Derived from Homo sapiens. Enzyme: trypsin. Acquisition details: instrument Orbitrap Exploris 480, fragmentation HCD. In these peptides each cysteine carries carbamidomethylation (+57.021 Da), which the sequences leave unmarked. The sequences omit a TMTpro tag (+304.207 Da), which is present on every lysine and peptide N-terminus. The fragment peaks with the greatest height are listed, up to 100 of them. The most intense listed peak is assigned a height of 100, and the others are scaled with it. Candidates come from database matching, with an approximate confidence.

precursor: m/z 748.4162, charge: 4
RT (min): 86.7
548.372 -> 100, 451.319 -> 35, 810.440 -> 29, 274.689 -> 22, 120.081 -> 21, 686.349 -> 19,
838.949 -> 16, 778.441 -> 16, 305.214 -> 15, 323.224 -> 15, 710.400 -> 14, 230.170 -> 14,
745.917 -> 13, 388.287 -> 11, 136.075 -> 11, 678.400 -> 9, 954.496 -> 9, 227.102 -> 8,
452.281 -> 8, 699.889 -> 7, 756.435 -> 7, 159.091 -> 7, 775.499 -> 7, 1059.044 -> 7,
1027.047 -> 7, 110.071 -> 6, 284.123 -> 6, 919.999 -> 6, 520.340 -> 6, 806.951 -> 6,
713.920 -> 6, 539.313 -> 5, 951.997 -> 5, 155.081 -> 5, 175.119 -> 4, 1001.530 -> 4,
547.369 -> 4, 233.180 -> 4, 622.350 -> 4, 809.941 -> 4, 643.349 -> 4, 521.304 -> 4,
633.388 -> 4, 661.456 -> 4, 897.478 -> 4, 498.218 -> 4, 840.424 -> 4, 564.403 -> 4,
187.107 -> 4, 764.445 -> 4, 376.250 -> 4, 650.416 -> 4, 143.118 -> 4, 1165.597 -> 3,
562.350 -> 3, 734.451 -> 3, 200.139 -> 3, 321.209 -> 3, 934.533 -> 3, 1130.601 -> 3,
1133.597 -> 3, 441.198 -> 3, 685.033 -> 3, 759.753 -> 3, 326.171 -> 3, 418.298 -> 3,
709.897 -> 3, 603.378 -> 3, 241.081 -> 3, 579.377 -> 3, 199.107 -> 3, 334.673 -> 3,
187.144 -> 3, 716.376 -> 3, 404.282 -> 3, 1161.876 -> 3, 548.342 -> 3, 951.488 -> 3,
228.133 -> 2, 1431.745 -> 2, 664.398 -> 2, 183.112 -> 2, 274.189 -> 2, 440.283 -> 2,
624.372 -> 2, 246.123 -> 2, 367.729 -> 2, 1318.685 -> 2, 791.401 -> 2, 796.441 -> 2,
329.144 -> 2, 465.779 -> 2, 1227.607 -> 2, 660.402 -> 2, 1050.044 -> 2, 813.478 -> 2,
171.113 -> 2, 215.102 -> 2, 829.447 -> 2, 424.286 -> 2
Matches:
1. FSM[Oxidation]PGFKAEGPEVDVNLPK (near certain, 99%)
PTMs: oxidation on M3; Error: -1.6 ppm; Matched intensity: 59%; Backbone bonds with an ion: 15 of 18; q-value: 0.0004; Source protein: Neuroblast differentiation-associated protein AHNAK (AHNAK, Q09666); Protein's organism: Homo sapiens; Observed mass: 2989.636 Da; Order taken from the database: P4-G5, F6-K7, P11-E12
Labelled peaks: 451.32 [y1], 548.37 [y2], 274.69 [y2++], 661.46 [y3], 775.50 [y4], 452.28 [b1], 539.31 [b2], 686.35 [b3], 840.42 [b5], 710.40 [b7++], 745.92 [b8++], 810.44 [b9++], 838.95 [b10++], 952.00 [b12++], 1001.53 [b13++], 1059.04 [b14++], 1165.60 [b16++], 521.30 [b2-H2O], 622.35 [b3-CH4SO], 1050.04 [b14-H2O++], 424.29 [a1], 155.08 [internal PG], 187.11 [internal VD-CO], 199.11 [internal PE-CO], 200.14 [internal NL-CO], 215.10 [internal VD], 227.10 [internal PE], 228.13 [internal NL], 284.12 [internal EGP], 326.17 [internal PEV], 329.14 [internal DVN], 441.20 [internal PEVD], 633.39 [internal KAE], 734.45 [internal PGFK], 934.53 [internal PGFKAE], 120.08 [immonium F], 305.21 [tag ion]